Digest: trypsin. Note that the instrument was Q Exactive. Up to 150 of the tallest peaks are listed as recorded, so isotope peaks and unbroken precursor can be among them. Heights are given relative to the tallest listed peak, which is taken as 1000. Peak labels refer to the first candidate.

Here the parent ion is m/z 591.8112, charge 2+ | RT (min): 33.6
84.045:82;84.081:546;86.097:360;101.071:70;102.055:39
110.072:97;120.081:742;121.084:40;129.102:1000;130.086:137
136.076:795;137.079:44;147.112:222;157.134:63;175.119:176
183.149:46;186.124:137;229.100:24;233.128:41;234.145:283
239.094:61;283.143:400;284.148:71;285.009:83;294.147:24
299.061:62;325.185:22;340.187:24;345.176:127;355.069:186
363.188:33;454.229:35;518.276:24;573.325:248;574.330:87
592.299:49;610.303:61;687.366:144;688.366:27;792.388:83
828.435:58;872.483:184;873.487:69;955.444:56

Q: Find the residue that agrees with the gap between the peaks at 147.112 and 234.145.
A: Observed difference: 87.033. Matching residue: serine (S). Residue mass: 87.032.

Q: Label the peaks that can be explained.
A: 84.045 (E-H2O immonium), 84.081 (K-NH3 immonium), 86.097 (L/I immonium), 102.055 (E immonium), 120.081 (F immonium), 121.084 (F immonium+i), 129.102 (y1-H2O), 130.086 (y1-NH3), 136.076 (Y immonium), 137.079 (Y immonium+i), 147.112 (y1), 186.124 (int. GK), 234.145 (y2), 283.143 (a2), 284.148 (a2+i), 325.185 (int. NPI), 340.187 (int. PIE), 345.176 (y3-H2O), 363.188 (y3), 454.229 (int. NPIE), 518.276 (y9^2), 573.325 (y5), 574.330 (y5+i), 610.303 (b5), 687.366 (y6), 688.366 (y6+i), 872.483 (y8), 873.487 (y8+i)

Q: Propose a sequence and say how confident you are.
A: FYGKNPIESK, probability 99%